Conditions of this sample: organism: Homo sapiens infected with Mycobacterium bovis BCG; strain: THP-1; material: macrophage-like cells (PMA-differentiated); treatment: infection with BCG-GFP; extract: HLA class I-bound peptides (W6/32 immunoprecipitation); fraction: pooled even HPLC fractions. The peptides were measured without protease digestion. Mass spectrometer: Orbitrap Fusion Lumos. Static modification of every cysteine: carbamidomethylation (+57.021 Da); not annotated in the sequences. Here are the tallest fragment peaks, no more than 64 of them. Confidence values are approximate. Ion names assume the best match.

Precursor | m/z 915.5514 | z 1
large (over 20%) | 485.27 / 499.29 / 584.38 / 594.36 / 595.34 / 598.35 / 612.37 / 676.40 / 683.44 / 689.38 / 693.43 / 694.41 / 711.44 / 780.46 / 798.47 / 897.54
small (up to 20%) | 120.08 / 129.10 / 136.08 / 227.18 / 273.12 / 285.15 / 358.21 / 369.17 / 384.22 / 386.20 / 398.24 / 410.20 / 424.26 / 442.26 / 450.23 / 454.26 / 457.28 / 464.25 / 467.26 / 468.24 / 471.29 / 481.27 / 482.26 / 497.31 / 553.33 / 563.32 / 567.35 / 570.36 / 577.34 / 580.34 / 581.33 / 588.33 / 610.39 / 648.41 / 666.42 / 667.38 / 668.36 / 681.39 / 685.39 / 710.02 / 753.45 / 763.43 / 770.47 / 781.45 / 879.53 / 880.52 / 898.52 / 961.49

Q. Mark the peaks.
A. y6 588.33; y7 +T 689.38; b2 +IL 227.18; b4 +TN 442.26; b5 +G 499.29; b6 +L 612.37; b7 +V 711.44; b8 +S 798.47; b4-H2O 424.26; b5-H2O 481.27; b5-NH3 482.26; b6-H2O 594.36; b6-NH3 595.34; b7-H2O 693.43; b7-NH3 694.41; b8-H2O 780.46; b8-NH3 781.45; a5 471.29; a6 584.38; a7 683.44; a8 770.47; precursor-H2O 897.54; precursor-NH3 898.52; int TNG 273.12; int NGL 285.15; int NGLV 384.22; int LTNG 386.20

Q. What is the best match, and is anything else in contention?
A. ILTNGLVSV, probability 99%

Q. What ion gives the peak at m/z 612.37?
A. The peak at m/z 612.37 is b6: the first 6 residues (ILTNGL), charge 1+.

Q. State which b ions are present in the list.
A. b2, b4, b5, b6, b7 and b8.

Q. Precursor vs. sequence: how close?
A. By calculation the m/z is 915.5510, which means an error of +0.5 ppm.

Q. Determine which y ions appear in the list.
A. y6 and y7.